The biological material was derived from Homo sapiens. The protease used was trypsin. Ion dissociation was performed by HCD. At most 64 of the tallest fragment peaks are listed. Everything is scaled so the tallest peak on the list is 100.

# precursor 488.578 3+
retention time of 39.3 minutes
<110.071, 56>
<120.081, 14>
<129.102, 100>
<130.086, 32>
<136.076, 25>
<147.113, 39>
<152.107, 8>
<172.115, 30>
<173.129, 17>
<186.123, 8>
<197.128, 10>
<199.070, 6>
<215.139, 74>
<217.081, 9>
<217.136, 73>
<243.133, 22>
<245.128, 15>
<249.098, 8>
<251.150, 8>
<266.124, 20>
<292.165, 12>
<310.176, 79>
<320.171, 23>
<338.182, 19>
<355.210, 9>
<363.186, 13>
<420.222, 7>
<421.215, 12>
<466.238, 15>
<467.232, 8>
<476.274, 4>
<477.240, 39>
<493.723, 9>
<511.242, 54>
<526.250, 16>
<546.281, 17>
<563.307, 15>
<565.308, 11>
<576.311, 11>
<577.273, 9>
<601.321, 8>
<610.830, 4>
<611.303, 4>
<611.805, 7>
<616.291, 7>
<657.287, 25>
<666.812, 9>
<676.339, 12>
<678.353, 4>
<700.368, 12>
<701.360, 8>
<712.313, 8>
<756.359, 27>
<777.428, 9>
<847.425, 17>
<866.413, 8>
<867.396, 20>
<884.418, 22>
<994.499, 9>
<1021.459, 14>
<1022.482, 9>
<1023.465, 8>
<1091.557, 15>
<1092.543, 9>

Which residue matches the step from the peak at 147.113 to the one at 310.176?
Gap of 163.063 observed, consistent with residue mass 163.063 for tyrosine (Y).

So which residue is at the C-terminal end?
Residue: lysine (K).

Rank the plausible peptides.
LESIHQVMSEYK
Match probability: 0.99

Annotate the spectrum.
129.102 is y1-H2O; 310.176 is y2; 215.139 is a2; 110.071 is imm. H; 511.242 is y8^2; 147.113 is y1; 130.086 is y1-NH3; 756.359 is y6; 136.076 is imm. Y; 657.287 is y5; 320.171 is SIH-H2O internal; 243.133 is b2; 884.418 is y7; 266.124 is HQ internal; 867.396 is y7-NH3; 338.182 is SIH internal; 526.250 is y4; 466.238 is SIHQ internal; 292.165 is y2-H2O; 666.812 is y11-H2O^2; 217.081 is ES internal; 866.413 is y7-H2O; 251.150 is IH internal; 199.070 is ES-H2O internal; 611.303 is y10^2

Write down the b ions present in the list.
b2.

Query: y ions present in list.
y1, y2, y4, y5, y6, y7, y8 and y10.

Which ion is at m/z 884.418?
The signal at m/z 884.418 corresponds to y7, namely the last 7 residues (QVMSEYK), charge 1+.

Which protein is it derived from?
Putative ankyrin repeat domain-containing protein 26-like protein (ANKRD26P1, Q6NSI1), residues 213 to 224.